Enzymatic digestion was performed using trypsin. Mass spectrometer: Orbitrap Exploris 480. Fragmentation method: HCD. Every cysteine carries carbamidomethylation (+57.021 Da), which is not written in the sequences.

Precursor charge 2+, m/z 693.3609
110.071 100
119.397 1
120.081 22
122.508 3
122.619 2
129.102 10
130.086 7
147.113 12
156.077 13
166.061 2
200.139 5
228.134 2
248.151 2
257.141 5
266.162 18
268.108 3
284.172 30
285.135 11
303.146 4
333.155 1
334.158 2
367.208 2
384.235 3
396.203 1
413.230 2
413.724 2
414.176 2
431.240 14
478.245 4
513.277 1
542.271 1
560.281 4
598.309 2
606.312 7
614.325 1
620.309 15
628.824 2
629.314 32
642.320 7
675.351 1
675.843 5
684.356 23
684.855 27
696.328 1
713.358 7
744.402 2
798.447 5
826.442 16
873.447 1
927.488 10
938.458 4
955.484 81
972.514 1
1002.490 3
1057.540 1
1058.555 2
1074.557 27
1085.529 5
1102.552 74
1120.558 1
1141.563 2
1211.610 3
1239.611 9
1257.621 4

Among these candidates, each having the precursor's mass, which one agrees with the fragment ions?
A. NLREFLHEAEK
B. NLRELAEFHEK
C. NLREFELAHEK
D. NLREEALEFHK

D. Series b and y, matched ions: 8 for A, 11 for B, 8 for C and 19 for D.

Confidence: 99%
Matched peaks:
m/z 110.071: imm(H)
m/z 120.081: imm(F)
m/z 129.102: y1-H2O
m/z 130.086: y1-NH3
m/z 147.113: y1
m/z 200.139: a2
m/z 228.134: b2
m/z 257.141: int. FH-CO
m/z 266.162: y2-H2O
m/z 284.172: y2
m/z 285.135: int. FH
m/z 367.208: b3-NH3
m/z 384.235: b3
m/z 413.230: y3-H2O
m/z 413.724: b7++
m/z 414.176: int. EFH
m/z 431.240: y3
m/z 478.245: b8++
m/z 513.277: b4
m/z 542.271: y4-H2O
m/z 560.281: y4
m/z 614.325: a5
m/z 620.309: b10++
m/z 642.320: b5
m/z 684.356: p-H2O++
m/z 684.855: p-NH3++
m/z 696.328: b6-NH3
m/z 713.358: b6
m/z 744.402: y6
m/z 798.447: a7
m/z 826.442: b7
m/z 873.447: y7
m/z 927.488: a8
m/z 938.458: b8-NH3
m/z 955.484: b8
m/z 1002.490: y8
m/z 1074.557: a9
m/z 1085.529: b9-NH3
m/z 1102.552: b9
m/z 1141.563: y9-NH3
m/z 1211.610: a10
m/z 1239.611: b10